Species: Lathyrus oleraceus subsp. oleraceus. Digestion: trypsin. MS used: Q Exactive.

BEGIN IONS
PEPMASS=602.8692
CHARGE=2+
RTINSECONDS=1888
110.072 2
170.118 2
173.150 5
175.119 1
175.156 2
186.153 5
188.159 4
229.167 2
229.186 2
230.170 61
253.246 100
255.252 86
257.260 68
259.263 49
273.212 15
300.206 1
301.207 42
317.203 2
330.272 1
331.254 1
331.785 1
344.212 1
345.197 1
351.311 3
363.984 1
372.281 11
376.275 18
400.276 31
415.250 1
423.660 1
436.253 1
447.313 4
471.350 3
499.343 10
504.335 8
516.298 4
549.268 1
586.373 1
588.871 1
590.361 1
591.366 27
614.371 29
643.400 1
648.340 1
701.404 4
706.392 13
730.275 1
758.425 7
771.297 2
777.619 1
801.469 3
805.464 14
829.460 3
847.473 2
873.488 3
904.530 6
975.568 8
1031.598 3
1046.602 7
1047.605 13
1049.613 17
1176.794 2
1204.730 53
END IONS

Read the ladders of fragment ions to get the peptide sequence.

The precursor m/z of 602.8692 at charge 2+ translates to a neutral mass of 1203.724 Da.

Reading from the C-terminal end, the y series starts at water plus a proton (19.018):
y1 376.275: +357.257 = K(+229.16)
y2 447.313: +71.038 = A
y3 504.335: +57.022 = G
y4 591.366: +87.031 = S
y5 706.392: +115.026 = D
y6 805.464: +99.072 = V
y7 904.530: +99.066 = V
How far from the last y ion to MH+? 300.20 = A with the terminal +229.16

b ladder, read from the N-terminal end, beginning with a proton (1.007):
b1 301.207: +300.200 = A with the terminal +229.16
b2 400.276: +99.069 = V
b3 499.343: +99.067 = V
b4 614.371: +115.028 = D
b5 701.404: +87.033 = S
b6 758.425: +57.021 = G
b7 829.460: +71.035 = A
The last b ion falls 357.26 short of MH+ minus water, which corresponds to K(+229.16)

The assignment is [TMT6plex]-AVVDSGAK[TMT6plex], and calculation gives its mass as 1203.723 Da.

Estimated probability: 0.99
Peak identities:
- 376.275: y1 +K[TMT6plex]
- 447.313: y2 +A
- 504.335: y3 +G
- 591.366: y4 +S
- 706.392: y5 +D
- 805.464: y6 +V
- 904.530: y7 +V
- 301.207: b1 +[TMT6plex]-A
- 400.276: b2 +V
- 499.343: b3 +V
- 614.371: b4 +D
- 701.404: b5 +S
- 758.425: b6 +G
- 829.460: b7 +A
- 273.212: a1
- 372.281: a2
- 471.350: a3
- 586.373: a4
- 801.469: a7
- 1204.730: precursor
- 230.170: whole tag